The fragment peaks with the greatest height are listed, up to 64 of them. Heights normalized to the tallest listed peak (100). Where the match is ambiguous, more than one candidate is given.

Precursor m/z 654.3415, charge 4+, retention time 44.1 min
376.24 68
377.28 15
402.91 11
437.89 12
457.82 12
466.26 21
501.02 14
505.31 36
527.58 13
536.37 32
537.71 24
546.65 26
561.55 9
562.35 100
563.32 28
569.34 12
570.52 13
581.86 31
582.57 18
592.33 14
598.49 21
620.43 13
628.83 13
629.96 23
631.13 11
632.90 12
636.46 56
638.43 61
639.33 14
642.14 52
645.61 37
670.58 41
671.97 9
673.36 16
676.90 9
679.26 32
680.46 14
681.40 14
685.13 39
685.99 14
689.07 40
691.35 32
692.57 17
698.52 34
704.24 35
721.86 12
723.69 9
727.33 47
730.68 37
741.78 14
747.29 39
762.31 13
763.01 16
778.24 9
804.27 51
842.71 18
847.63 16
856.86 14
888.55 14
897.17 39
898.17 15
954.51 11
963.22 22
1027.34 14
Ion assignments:
376.24  y_1
377.28  y_1 isotope
402.91  y_5(2+)
505.31  y_2
562.35  y_3
563.32  y_3 isotope
569.34  y_8(2+)
581.86  b_10(2+)
638.43  b_11(2+)
670.58  y_10(2+)
673.36  y_4-H2O
689.07  b_12(2+)
691.35  y_4
727.33  y_11(2+)
762.31  y_12(2+)
842.71  y_13(2+)
856.86  b_15(2+)
Peptide call: (tmt)-SASLDNGGC(cam)ALTTFSVLEGEK(tmt)
Estimated probability: 0.99
Mods: a TMT 6/10/11-plex tag on the N-terminus, carbamidomethylation on C9 and a TMT 6/10/11-plex tag on K21 | Chemical formula: C106[13C]8H186N26[15N]2O39S | Calculated mass: 2613.3362 Da | Mass error: +0.3 ppm | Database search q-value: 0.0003 | Protein's organism: Homo sapiens | Precursor neutral mass: 2613.337 Da | Order not shown by the fragments: S1-G8, F14-S15

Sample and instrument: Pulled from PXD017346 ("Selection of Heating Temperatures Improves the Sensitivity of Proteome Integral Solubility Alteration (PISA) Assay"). The analysed material came from Homo sapiens. Experimental condition: material: cell line lysate. Protease used: trypsin. Spectra were recorded on Orbitrap Fusion using CID fragmentation. Fragment m/z values are accurate only to about 0.5.